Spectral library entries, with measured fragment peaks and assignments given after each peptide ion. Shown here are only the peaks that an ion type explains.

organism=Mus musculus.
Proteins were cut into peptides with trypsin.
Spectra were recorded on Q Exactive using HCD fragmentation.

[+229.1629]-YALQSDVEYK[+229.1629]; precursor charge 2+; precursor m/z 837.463
136.076 33 (Y immonium)
216.098 10 (int. QS)
230.170 999 (intact tag)
365.239 154 (a1+)
376.276 250 (y1+)
393.234 359 (b1+)
436.276 107 (a2+)
464.271 444 (b2+)
539.340 260 (y2+)
549.359 48 (a3+)
577.356 157 (b3+)
650.370 11 (y3-H2O+)
668.382 101 (y3+)
677.420 22 (a4+)
705.414 120 (b4+)
767.452 156 (y4+)
792.445 26 (b5+)
828.458 25 (precursor-H2O++)
882.481 53 (y5+)
907.473 232 (b6+)
969.511 96 (y6+)
1006.544 51 (b7+)
1079.555 11 (y7-H2O+)
1080.544 37 (y7-NH3+)
1097.566 40 (y7+)
1135.580 57 (b8+)
1210.649 31 (y8+)
1281.681 37 (y9+)
1298.643 20 (b9+)
Probability correct: 99%

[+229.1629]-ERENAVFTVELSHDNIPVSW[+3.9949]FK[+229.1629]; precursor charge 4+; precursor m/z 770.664
110.072 974 (H immonium)
120.081 546 (F immonium)
169.134 287 (int. PV-CO)
197.129 154 (int. PV)
225.098 126 (int. SH)
230.170 615 (intact tag)
253.093 237 (int. HD)
340.125 121 (int. SHD)
367.137 128 (int. HDN)
376.276 537 (y1+)
415.223 112 (b5++)
464.757 161 (b6++)
523.345 437 (y2+)
538.291 159 (b7++)
579.809 211 (b8-H2O++)
588.815 467 (b8++)
619.650 576 (b14+++)
629.345 174 (b9-H2O++)
638.349 343 (b9++)
657.663 247 (b15+++)
657.999 329 (b15+++ iso1)
696.390 72 (y3-NH3+)
702.870 999 (b10++)
713.418 116 (y3+)
759.412 226 (b11++)
793.924 152 (b12-H2O++)
794.425 270 (b12-H2O++ iso1)
800.451 371 (y4+)
802.928 299 (b12++)
812.410 79 (b5-NH3+)
899.518 82 (y5+)
900.519 88 (y5+ iso1)
928.512 99 (b6+)
978.562 82 (y6-H2O+)
985.994 82 (b15++)
986.493 134 (b15++ iso1)
996.572 617 (y6+)
1404.732 73 (b10+)
Probability correct: 90%

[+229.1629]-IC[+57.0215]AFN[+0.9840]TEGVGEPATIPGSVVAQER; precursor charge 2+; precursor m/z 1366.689
120.081 31 (F immonium)
141.102 23 (int. PA-CO)
155.081 35 (int. PG)
169.097 23 (int. PA)
175.119 199 (y1+)
224.103 77 (int. PGS-H2O)
230.170 999 (intact tag)
242.114 20 (int. PGS)
252.134 73 (int. PAT-H2O)
270.145 20 (int. PAT)
287.135 19 (y2-NH3+)
315.259 273 (a1+)
341.182 29 (int. PGSV)
343.254 399 (b1+)
432.220 34 (y3+)
475.290 136 (a2+)
503.256 52 (y4+)
503.287 378 (b2+)
546.327 142 (a3+)
574.322 295 (b3+)
602.326 34 (y5+)
693.394 107 (a4+)
701.393 21 (y6+)
721.389 210 (b4+)
836.417 569 (b5+)
925.475 36 (y9-NH3+)
937.464 83 (b6+)
942.499 391 (y9+)
1066.509 36 (b7+)
1156.622 19 (y11+)
1324.722 135 (y13+)
Probability correct: 99%